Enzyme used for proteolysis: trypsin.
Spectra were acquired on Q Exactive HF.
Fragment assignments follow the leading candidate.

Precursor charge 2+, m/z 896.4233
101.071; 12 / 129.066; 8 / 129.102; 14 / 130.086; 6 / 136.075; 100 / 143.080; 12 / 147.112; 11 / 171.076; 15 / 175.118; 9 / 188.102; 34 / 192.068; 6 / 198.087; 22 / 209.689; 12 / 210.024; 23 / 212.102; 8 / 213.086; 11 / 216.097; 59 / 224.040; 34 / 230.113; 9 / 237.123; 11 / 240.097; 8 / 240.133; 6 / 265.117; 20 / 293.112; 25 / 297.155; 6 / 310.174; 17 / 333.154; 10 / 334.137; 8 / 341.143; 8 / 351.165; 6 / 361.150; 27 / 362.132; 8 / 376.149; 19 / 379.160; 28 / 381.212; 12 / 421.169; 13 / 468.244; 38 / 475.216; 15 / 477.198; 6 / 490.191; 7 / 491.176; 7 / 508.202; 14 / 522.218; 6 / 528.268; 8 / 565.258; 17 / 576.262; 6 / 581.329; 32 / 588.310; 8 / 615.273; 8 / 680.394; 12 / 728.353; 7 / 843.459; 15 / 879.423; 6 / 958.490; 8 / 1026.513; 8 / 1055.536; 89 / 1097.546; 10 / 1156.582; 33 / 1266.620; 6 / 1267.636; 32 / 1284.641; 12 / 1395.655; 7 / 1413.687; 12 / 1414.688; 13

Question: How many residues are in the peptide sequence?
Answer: 15 residues in total.

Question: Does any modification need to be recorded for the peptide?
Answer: No, nothing to report.

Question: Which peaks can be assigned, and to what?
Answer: imm. Q = 101.071 | y1-H2O = 129.102 | y1-NH3 = 130.086 | imm. Y = 136.075 | y1 = 147.112 | a2 = 188.102 | b2-H2O = 198.087 | int(QT-H2O) = 212.102 | int(PD) = 213.086 | b2 = 216.097 | int(QT) = 230.113 | int(TY-CO) = 237.123 | int(TY) = 265.117 | int(YE) = 293.112 | y2 = 310.174 | a3 = 351.165 | b3-H2O = 361.150 | b3-NH3 = 362.132 | int(PDY) = 376.149 | b3 = 379.160 | y3 = 381.212 | int(YEQ) = 421.169 | y4 = 468.244 | int(PDYV) = 475.216 | int(TPDY) = 477.198 | b4-H2O = 490.191 | b4-NH3 = 491.176 | b4 = 508.202 | int(TYEQ) = 522.218 | y9^2 = 528.268 | y5 = 581.329 | y6 = 680.394 | y7 = 843.459 | y8 = 958.490 | y9 = 1055.536 | y10 = 1156.582 | y11-H2O = 1266.620 | y11 = 1284.641 | y12 = 1413.687 | y12 isotope = 1414.688

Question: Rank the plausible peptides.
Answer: NTYEQTPDYVLSAYK [0.99]

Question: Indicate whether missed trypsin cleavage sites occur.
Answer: None.

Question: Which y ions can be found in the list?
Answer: y1, y2, y3, y4, y5, y6, y7, y8, y9, y10, y11 and y12.

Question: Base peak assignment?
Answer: The ion observed at m/z 136.075 is imm. Y. It represents the immonium ion of tyrosine.